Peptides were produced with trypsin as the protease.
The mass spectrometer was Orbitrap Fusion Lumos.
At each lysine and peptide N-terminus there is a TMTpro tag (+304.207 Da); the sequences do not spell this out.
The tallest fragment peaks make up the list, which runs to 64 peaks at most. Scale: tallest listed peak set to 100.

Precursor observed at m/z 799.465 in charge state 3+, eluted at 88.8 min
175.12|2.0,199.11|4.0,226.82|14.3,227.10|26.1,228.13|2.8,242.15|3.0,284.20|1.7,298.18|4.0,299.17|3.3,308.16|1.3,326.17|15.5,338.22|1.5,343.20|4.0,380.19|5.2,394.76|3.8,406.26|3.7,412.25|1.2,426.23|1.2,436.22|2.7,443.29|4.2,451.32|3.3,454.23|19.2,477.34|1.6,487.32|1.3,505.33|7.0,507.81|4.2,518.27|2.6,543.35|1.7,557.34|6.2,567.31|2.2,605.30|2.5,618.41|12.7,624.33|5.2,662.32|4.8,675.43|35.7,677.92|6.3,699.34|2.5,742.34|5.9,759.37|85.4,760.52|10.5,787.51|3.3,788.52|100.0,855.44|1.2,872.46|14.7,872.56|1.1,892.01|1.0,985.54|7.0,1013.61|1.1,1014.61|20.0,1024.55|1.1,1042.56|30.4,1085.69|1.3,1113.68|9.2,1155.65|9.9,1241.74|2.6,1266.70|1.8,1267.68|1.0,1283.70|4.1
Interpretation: TVLGLPEVQLGLLPGSGGTQR (99%)
Calculated monoisotopic mass: 2395.3759 Da | Intensity explained: 85% | Bond coverage: 16 of 20 | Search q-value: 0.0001 | Neutral mass: 2395.373 Da | Residues the ladder does not order: P6-E7, G17-Q20
Assignments: y1 175.12 | PE-CO internal 199.11 | PE internal 227.10 | VQ internal 228.13 | QL internal 242.15 | LGL internal 284.20 | QLG internal 299.17 | PEV-H2O internal 308.16 | PEV internal 326.17 | y8²⁺ 380.19 | b1 406.26 | QLGL internal 412.25 | PEVQ internal 454.23 | a2 477.34 | b2-H2O 487.32 | b2 505.33 | y5 518.27 | PEVQL internal 567.31 | y6 605.30 | b3 618.41 | PEVQLG internal 624.33 | y7 662.32 | b4 675.43 | y8-NH3 742.34 | y8 759.37 | b5 788.52 | y9-NH3 855.44 | y9 872.46 | y10 985.54 | b7 1014.61 | y11-H2O 1024.55 | y11 1042.56 | a8 1085.69 | b8 1113.68 | y12 1155.65 | b9 1241.74 | y13 1283.70